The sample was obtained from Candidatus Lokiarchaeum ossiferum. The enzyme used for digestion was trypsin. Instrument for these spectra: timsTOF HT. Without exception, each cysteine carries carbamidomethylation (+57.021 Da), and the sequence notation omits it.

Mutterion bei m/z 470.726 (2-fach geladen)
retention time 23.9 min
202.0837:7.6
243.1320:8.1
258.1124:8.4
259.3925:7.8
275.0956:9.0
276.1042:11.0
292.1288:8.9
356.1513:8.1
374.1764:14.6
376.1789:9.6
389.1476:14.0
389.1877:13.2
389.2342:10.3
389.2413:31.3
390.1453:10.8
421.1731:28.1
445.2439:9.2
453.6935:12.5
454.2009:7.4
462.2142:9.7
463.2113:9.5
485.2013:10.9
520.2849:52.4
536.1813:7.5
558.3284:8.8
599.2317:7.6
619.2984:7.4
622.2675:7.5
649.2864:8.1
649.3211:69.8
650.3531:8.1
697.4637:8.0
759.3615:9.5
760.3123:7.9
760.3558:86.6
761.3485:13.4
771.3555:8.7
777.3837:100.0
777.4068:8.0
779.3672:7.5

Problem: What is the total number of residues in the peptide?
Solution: 7 residues long.

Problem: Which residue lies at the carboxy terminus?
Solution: K, that is, lysine.

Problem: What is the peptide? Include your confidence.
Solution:
1. YQEMLEK | 0.95

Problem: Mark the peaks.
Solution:
- 292.1288: b2
- 374.1764: internal EML
- 389.1476: internal QEM
- 389.1877: y6++
- 389.2413: y3
- 421.1731: b3
- 462.2142: prec-NH3++
- 520.2849: y4
- 649.3211: y5
- 759.3615: y6-H2O
- 760.3558: y6-NH3
- 777.3837: y6

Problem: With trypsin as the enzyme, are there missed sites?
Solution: Missed cleavages: none.

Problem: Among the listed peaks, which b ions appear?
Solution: b2 and b3.